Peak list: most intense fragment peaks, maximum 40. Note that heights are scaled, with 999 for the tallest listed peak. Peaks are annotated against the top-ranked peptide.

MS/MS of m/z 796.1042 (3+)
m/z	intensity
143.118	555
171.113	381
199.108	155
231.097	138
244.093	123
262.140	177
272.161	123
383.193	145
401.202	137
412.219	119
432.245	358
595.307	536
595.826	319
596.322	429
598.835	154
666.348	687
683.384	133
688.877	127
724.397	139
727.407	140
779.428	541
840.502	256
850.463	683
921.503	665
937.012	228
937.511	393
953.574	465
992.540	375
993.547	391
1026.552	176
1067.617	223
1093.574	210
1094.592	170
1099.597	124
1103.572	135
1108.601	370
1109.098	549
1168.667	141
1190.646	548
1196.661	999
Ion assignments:
* 143.118 = internal GL-CO
* 171.113 = internal GL
* 199.108 = internal PT
* 244.093 = internal NE
* 262.140 = y2
* 412.219 = internal PTAAA
* 432.245 = y4
* 595.307 = y5
* 595.826 = y12^2+
* 596.322 = y12^2+ isotope
* 598.835 = b11^2+
* 666.348 = y6
* 688.877 = b13-H2O^2+
* 724.397 = b7-NH3
* 779.428 = y7
* 840.502 = b8
* 850.463 = y8
* 921.503 = y9
* 953.574 = b9
* 992.540 = y10
* 993.547 = y10 isotope
* 1067.617 = b10
* 1168.667 = a11
* 1190.646 = y12
* 1196.661 = b11
Best hit: SGLN(+0.98)VLRVINEPTAAALAYGLDK
ID confidence: 99%
Molecular formula: C106H176N28O34
Mass error: +0.2 ppm
Matched intensity: 75%
Backbone bonds with an ion: 12 of 22
Species: Homo sapiens
Order not shown by the fragments: S1-V8, P12-T13, G20-L21, D22-K23

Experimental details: The biological material was derived from Homo sapiens. Fragmentation type: HCD.